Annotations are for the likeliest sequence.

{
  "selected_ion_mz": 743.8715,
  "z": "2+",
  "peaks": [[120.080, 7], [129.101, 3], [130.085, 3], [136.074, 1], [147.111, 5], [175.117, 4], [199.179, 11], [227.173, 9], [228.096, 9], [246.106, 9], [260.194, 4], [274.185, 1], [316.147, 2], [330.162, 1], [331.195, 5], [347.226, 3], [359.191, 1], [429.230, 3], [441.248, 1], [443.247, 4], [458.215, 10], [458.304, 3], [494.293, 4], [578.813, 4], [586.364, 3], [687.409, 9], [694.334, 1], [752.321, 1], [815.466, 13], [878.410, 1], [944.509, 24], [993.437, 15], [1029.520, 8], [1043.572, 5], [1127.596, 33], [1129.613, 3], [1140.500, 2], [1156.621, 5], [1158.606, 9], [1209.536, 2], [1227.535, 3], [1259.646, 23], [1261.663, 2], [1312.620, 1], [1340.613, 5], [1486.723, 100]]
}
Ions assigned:
- 120.080: Imm-F
- 129.101: y1-H2O
- 130.085: y1-NH3
- 147.111: y1
- 260.194: y2
- 347.226: y3
- 458.215: b3
- 494.293: y4
- 878.410: b7
- 993.437: b8
- 1029.520: y9
- 1140.500: b9
- 1209.536: b10-H2O
- 1227.535: b10
- 1312.620: a11
- 1340.613: b11
- 1486.723: parent
ID: [Acetyl]-MQRPPPEDFSLK
Confidence: 99%
Alternatives: none found
Mods: acetylation on the N-terminus
Elemental formula: C66H103N17O20S
Theoretical neutral mass: 1485.7286 Da
Mass error: -0.1 ppm
Neutral mass: 1485.728 Da
Residues whose order the peaks leave open: M1-R3, P4-E7

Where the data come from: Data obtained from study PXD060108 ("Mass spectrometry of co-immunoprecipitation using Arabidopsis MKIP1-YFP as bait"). Biological source: Arabidopsis thaliana. The sample: strain: Col-0; extract: anti-YFP co-immunoprecipitate. Digestion of the proteins employed trypsin. Acquisition instrument: Q Exactive. These are deconvoluted peaks, so an ion of higher charge, the precursor included, can appear at its 1+ m/z.